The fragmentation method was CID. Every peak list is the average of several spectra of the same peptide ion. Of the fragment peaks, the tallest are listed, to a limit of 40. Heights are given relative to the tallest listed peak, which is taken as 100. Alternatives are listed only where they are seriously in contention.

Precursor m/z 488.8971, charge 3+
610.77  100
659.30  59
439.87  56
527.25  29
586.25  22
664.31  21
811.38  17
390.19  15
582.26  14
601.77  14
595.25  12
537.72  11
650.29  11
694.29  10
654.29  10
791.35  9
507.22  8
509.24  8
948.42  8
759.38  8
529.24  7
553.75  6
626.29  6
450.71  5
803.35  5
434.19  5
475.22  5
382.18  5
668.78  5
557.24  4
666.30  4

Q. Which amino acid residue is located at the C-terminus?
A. K, that is, lysine.

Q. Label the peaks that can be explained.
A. 390.19: y4+, 527.25: y5+ +H, 664.31: y6+ +H, 811.38: y7+ +F, 948.42: y8+ +H, 553.75: y10++ +GT, 582.26: y11++ +G, 610.77: y12++ +G, 659.30: y13++ +P, 439.87: y13+++, 654.29: b7+, 509.24: y5-H2O+, 601.77: y12-H2O++, 650.29: y13-H2O++, 626.29: a7+, 507.22: internal PGGGTH

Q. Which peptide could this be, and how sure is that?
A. FPGGGTHFHHGADK (99%)